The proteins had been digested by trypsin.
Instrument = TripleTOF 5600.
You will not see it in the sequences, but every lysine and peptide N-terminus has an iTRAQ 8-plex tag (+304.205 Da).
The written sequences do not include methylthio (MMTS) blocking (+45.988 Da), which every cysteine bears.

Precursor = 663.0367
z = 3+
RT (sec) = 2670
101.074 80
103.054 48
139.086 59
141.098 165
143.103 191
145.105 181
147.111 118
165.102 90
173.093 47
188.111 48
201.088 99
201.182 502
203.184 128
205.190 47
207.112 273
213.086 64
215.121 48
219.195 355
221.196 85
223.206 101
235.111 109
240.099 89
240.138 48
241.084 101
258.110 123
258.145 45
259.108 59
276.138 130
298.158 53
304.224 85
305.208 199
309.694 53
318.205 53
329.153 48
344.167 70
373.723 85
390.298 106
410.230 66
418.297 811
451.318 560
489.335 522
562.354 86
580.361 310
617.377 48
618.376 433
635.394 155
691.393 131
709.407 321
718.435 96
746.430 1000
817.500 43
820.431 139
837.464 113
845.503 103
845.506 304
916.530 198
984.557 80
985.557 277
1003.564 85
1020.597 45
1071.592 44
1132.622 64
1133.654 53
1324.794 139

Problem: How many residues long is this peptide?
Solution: A total of 12 residues.

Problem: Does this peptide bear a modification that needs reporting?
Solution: No modification to report.

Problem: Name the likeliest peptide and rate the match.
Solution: IAEQVASFQEEK (prob. 0.99)

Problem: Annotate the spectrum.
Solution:
- 451.318: y1
- 580.361: y2
- 709.407: y3
- 837.464: y4
- 418.297: b1
- 489.335: b2
- 618.376: b3
- 746.430: b4
- 845.503: b5
- 916.530: b6
- 1003.564: b7
- 562.354: y2-H2O
- 691.393: y3-H2O
- 820.431: y4-NH3
- 410.230: y4-H2O^2
- 985.557: b7-H2O
- 1132.622: b8-H2O
- 390.298: a1
- 718.435: a4
- 173.093: AE-CO internal
- 201.088: AE internal
- 240.099: EQ-H2O internal
- 258.110: EQ internal
- 258.145: VAS internal